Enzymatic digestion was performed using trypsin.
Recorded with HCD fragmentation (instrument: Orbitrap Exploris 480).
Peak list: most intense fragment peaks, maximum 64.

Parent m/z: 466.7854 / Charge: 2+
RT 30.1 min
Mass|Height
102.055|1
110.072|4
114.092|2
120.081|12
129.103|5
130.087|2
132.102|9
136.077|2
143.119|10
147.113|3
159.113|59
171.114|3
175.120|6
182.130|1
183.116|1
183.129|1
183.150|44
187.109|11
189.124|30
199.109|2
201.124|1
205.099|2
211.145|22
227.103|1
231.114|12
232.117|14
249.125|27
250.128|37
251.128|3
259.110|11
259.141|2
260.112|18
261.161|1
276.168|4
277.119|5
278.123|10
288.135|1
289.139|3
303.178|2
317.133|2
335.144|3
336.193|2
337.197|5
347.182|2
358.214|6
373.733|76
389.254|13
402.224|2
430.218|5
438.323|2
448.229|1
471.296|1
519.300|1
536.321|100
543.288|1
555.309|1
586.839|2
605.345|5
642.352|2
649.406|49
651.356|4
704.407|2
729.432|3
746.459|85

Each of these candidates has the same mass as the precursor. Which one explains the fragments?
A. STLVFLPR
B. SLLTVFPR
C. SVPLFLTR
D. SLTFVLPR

Option C, SVPLFLTR. Counting the matched b and y ions gives 1 for A, 2 for B, 8 for C and 2 for D.

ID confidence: confident, 99%
Fragment assignments: 175.12 -> y1, 276.17 -> y2, 389.25 -> y3, 536.32 -> y4, 649.41 -> y5, 746.46 -> y6, 373.73 -> y6^2, 187.11 -> b2, 259.14 -> y2-NH3, 519.30 -> y4-NH3, 729.43 -> y6-NH3, 159.11 -> a2, 183.15 -> PL-CO internal, 211.15 -> PL internal, 261.16 -> LF internal, 358.21 -> PLF internal, 471.30 -> PLFL internal, 120.08 -> imm(F)